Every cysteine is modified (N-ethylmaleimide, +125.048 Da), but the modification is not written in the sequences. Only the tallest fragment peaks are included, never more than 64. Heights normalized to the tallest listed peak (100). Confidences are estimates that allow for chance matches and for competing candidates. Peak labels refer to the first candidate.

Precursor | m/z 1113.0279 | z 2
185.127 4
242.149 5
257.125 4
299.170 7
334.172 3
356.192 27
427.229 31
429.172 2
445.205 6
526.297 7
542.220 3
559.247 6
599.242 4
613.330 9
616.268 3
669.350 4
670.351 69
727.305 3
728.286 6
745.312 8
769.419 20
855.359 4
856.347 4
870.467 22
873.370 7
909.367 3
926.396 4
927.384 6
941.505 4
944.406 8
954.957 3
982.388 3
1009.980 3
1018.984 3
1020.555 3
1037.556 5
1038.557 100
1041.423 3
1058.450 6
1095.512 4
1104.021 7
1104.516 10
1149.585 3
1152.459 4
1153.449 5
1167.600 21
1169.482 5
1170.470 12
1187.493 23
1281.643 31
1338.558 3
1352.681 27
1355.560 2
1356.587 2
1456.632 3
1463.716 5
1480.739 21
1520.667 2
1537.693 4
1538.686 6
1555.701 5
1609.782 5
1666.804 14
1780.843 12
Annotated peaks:
| m/z | ion |
|---|---|
| 1038.56 | y_12 |
| 670.35 | y_8 |
| 427.23 | y_5 |
| 1281.64 | y_14 |
| 356.19 | y_4 |
| 1352.68 | y_15 |
| 1187.49 | b_11 |
| 870.47 | y_10 |
| 1167.60 | y_13 |
| 1480.74 | y_16 |
| 769.42 | y_9 |
| 1666.80 | y_18 |
| 1780.84 | y_19 |
| 1170.47 | b_11-NH3 |
| 1104.52 | parent-NH3++ |
| 613.33 | y_7 |
| 745.31 | b_7 |
| 944.41 | b_9 |
| 299.17 | y_3 |
| 873.37 | b_8 |
| 526.30 | y_6 |
| 1104.02 | parent-H2O++ |
| 445.21 | b_4 |
| 1538.69 | b_15-NH3 |
| 927.38 | b_9-NH3 |
| 728.29 | b_7-NH3 |
| 559.25 | b_5 |
| 1058.45 | b_10 |
| 1169.48 | b_11-H2O |
| 1609.78 | y_17 |
| 1463.72 | y_16-NH3 |
| 1555.70 | b_15 |
| 242.15 | y_2 |
| 856.35 | b_8-NH3 |
| 257.13 | QQ internal |
| 599.24 | b_6-NH3 |
| 926.40 | b_9-H2O |
| 941.51 | y_11 |
| 185.13 | y_1 |
| 1537.69 | b_15-H2O |
| 855.36 | b_8-H2O |
| 1018.98 | y_21++ |
| 1009.98 | y_21-H2O++ |
| 1020.56 | y_12-H2O |
| 1041.42 | b_10-NH3 |
| 727.31 | b_7-H2O |
| 954.96 | y_20++ |
| 1338.56 | b_13-NH3 |
| 1456.63 | b_14 |
| 542.22 | b_5-NH3 |
| 1149.59 | y_13-H2O |
| 616.27 | b_6 |
| 429.17 | QNGE internal |
Candidates:
#1 TSQQNGEQANEPATVGSVAGGGR(+10), probability 0.99
Modified residues: a heavy SILAC label on R23
Intensity explained: 94%
Cleavages seen: 21 of 22
Protein: histidine--tRNA ligase (HisRS, Q8IQX8)
Location: 398-420
Protein's organism: Drosophila melanogaster
Measured neutral mass: 2224.041 Da

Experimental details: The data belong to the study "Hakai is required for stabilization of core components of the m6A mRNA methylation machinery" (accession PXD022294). Taxonomy: Drosophila melanogaster. The digest was prepared with trypsin. For these measurements the instrument was Q Exactive Plus and fragmentation was done by HCD.